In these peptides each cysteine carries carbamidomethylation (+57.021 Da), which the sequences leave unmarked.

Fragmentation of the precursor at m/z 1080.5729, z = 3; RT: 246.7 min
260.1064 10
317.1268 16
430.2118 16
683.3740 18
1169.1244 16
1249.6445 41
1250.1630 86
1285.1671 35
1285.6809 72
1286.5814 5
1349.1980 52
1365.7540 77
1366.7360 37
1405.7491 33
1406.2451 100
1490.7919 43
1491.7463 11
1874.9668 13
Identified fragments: [(1365.7540, "y12+"), (683.3740, "y12++"), (1249.6445, "y22++"), (1285.1671, "y23++"), (1349.1980, "y24++"), (1405.7491, "y25++"), (1490.7919, "y27++"), (260.1064, "b2+"), (317.1268, "b3+"), (430.2118, "b4+"), (1874.9668, "b17+"), (1406.2451, "y25++ iso1")]
Candidate peptides:
#1 MQGLLQAYEAFRQPAGLPATYQVVYGVLR: high
Modifications: none
Theoretical neutral mass: 3238.6961 Da
Share of listed intensity explained: 67%
Bonds covered: 7 of 28
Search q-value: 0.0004
Source protein: Malonyl-[acyl-carrier protein] O-methyltransferase (bioC, Q88QW9)
Location: 240-268
Order not fixed by the main ion series: M1-Q2, Y8-L17, P18-R29

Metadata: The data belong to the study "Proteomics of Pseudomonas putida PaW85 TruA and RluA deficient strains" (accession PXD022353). Sample species: Pseudomonas putida KT2440. Conditions of this sample: strain: PaW85 (KT2440 isogenic); material: whole cells; genotype: truA deletion; medium: M9 glucose + casamino acids; time: mid-log phase. Cleaved with trypsin. Mass spectrometer: LTQ Orbitrap XL.